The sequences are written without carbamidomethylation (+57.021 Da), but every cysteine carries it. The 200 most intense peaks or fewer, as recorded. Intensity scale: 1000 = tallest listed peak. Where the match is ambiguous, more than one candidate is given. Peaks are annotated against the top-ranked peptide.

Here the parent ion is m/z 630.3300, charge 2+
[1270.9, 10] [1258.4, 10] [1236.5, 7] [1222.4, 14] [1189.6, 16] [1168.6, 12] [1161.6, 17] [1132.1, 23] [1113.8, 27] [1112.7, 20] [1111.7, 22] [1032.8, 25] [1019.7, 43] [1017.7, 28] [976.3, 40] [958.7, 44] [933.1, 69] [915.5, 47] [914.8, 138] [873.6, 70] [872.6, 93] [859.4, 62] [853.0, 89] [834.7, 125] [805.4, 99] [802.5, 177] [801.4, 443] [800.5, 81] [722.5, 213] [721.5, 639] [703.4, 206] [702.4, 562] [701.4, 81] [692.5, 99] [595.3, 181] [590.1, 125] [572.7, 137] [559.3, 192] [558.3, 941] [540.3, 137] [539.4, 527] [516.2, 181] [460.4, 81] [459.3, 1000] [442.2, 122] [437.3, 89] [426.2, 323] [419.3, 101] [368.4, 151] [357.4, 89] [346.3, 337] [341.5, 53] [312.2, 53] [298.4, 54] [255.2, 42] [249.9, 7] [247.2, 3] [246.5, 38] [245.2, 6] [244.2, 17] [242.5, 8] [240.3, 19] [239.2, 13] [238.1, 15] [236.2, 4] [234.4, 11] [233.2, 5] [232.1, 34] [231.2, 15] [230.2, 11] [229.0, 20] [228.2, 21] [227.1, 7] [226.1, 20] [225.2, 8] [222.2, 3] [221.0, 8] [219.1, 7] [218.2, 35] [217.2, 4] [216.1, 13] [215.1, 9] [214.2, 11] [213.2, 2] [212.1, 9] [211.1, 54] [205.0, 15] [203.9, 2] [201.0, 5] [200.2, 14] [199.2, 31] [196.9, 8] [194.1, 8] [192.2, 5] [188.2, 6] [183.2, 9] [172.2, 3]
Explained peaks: 232.1 = y2 +GR | 346.3 = y3 +N | 459.3 = y4 +I | 558.3 = y5 +V | 721.5 = y6 +Y | 834.7 = y7 +L | 426.2 = b3 +(pyro)-QQW | 539.4 = b4 +L | 702.4 = b5 +Y | 801.4 = b6 +V | 442.2 = y4-NH3 | 460.4 = y4 isotope | 540.3 = b4 isotope | 559.3 = y5 isotope | 703.4 = b5 isotope | 722.5 = y6 isotope | 802.5 = b6 isotope
Best match: (pyro)-QQWLYVINGR, probability 0.99
Modified residues: cyclisation to pyroglutamate on the N-terminus
Elemental formula: C59H86N16O15
Monoisotopic mass: 1258.6459 Da
Cleavages seen: 6 of 9
Residues the ladder does not order: Q1-W3, G9-R10

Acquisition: The protease here was trypsin. Acquisition was done on LTQ Orbitrap Velos. MS2 resolution: low (0.5 m/z tolerance).